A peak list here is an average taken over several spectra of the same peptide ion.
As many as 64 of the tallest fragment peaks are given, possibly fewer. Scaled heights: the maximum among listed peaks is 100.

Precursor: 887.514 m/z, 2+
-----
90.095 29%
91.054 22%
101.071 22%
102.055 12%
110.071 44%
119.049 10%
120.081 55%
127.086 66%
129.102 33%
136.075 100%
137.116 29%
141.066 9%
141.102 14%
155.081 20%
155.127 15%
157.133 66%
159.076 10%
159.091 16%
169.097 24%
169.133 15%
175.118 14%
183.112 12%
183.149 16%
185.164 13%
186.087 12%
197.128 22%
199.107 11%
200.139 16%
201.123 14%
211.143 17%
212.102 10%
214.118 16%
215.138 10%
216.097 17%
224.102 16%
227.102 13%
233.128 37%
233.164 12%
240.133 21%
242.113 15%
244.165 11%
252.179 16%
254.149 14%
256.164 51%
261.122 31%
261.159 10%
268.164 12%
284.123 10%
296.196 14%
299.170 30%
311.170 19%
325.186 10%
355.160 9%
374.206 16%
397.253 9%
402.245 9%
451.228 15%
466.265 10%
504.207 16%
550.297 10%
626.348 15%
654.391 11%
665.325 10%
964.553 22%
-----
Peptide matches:
1) ALAINLVDPAAAGTVIEK(+8) (90%)
Modifications: a heavy SILAC label on K18; Elemental formula: C73[13C]6H136N18[15N]2O25; Monoisotopic mass: 1773.0127 Da; Explained intensity: 17%; Bonds covered: 5 of 17; Order not fixed by the main ion series: A1-A3, I4-D8, P9-A12, G13-V15, I16-E17
Fragment ions: {"a(2)": 157.133, "b(3)": 256.164, "y(1)-H2O": 137.116, "y(10)": 964.553, "y(1)": 155.127, "imm(E)": 102.055, "y(6)": 654.391, "b(5)-NH3": 466.265, "y(3)": 397.253}

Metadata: The sample was obtained from Escherichia coli. Fragmented using HCD.